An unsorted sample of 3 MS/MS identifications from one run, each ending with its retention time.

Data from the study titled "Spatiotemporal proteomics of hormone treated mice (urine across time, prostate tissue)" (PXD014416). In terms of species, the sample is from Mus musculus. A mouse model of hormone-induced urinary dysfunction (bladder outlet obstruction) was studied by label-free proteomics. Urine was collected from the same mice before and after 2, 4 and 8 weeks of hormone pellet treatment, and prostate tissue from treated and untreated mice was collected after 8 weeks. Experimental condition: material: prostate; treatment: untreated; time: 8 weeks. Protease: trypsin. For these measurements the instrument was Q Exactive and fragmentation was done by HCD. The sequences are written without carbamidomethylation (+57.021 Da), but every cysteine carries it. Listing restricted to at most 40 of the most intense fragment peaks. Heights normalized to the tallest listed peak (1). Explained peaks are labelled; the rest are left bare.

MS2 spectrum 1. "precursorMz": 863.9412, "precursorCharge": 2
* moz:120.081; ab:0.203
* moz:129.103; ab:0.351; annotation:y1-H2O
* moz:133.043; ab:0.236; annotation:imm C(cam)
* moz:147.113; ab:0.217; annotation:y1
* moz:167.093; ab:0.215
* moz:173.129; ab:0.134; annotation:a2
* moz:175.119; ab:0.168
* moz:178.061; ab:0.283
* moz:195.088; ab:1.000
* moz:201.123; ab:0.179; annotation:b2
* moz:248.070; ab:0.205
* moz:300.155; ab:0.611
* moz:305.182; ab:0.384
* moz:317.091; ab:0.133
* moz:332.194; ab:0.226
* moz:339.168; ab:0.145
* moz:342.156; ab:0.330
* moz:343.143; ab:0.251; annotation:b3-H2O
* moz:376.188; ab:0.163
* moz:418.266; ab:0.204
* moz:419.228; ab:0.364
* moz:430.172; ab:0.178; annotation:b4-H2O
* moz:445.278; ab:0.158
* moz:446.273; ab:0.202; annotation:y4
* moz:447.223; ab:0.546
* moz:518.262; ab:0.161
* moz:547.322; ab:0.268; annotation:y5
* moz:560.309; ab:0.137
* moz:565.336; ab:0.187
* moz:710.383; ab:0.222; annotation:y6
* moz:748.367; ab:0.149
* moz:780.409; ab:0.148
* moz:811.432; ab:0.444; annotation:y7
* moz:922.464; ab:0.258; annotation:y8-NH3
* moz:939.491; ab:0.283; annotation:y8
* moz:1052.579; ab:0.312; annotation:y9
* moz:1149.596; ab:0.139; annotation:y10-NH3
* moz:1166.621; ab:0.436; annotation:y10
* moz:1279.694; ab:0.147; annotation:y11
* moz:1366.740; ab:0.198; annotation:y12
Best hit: ISCSLNLQTYTGNKK
Confidence: 99%
Eluted at 45.3 min

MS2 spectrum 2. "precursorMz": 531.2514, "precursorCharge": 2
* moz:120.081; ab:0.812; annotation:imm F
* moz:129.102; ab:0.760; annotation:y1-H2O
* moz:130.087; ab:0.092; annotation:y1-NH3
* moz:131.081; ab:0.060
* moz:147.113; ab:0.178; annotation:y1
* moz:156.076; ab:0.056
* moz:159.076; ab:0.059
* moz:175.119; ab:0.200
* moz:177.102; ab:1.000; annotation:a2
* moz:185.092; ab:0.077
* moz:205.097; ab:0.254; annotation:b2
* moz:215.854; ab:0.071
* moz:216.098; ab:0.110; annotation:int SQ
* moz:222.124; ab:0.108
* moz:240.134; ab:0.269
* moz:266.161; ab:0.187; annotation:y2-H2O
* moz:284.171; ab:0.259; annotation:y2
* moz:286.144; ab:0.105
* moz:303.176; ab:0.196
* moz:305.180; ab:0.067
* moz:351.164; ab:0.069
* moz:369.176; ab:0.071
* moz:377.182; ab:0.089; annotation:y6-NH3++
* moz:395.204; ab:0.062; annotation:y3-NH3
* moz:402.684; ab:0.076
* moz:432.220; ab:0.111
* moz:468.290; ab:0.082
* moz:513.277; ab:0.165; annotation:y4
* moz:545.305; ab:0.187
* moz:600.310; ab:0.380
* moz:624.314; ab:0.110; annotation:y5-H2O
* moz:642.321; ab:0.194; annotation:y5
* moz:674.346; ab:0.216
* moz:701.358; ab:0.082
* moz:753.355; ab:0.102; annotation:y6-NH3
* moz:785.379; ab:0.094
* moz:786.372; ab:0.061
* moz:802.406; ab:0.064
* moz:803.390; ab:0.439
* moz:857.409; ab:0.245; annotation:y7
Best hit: GFSQQ(deam)TQHK
Confidence: 98%
Eluted at 11.6 min

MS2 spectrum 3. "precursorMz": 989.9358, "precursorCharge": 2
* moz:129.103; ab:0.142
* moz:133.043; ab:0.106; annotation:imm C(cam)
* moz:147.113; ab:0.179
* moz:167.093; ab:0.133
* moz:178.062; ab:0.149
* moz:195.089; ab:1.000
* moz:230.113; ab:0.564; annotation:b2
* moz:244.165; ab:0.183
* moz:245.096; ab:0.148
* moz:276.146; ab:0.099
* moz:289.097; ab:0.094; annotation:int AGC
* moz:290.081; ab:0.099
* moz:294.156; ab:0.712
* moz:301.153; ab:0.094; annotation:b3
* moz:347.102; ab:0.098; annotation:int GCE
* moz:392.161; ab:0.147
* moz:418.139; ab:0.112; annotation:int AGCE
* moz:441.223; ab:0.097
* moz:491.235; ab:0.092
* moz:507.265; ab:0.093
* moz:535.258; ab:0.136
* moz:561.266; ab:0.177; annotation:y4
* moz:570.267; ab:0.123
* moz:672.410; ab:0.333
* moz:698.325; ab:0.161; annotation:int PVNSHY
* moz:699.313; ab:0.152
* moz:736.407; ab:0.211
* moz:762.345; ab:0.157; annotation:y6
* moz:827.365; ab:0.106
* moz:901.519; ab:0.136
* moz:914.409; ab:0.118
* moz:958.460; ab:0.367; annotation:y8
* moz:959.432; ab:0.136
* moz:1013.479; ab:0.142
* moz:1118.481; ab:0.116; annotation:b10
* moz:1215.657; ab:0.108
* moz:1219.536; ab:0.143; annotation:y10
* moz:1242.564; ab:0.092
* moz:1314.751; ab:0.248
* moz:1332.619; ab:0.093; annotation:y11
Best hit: TQAGCEITCPVNSHYEL
Confidence: 99%
Eluted at 59.1 min